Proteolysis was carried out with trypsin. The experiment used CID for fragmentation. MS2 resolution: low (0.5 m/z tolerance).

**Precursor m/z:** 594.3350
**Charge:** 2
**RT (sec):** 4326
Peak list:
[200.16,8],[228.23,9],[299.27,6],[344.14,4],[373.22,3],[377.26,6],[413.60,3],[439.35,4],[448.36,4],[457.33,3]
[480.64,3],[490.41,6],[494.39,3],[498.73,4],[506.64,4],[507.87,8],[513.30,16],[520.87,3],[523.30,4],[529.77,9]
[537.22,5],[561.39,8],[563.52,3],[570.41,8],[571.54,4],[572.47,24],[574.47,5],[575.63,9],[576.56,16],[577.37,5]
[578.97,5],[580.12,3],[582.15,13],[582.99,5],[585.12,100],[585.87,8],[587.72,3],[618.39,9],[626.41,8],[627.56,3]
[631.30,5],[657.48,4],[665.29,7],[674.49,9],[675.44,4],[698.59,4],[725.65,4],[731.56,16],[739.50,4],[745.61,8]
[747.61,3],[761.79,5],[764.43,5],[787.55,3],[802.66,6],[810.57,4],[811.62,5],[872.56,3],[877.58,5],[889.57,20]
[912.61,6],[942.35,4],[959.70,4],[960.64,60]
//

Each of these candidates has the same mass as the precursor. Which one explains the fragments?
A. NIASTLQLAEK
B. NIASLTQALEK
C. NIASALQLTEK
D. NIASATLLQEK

Answer: C
Tally of matched b and y ions: 8 for A, 8 for B, 16 for C and 10 for D.

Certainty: 0.99
Fragment annotation:
585.12	precursor-H2O^2
960.64	y(9)
889.57	y(8)
731.56	y(6)
618.39	y(5)
228.23	b(2)
570.41	b(6)
200.16	a(2)
299.27	b(3)
912.61	b(9)
377.26	y(3)
490.41	y(4)
811.62	b(8)
698.59	b(7)
439.35	b(5)-H2O
571.54	b(6)+i
457.33	b(5)
872.56	y(8)-NH3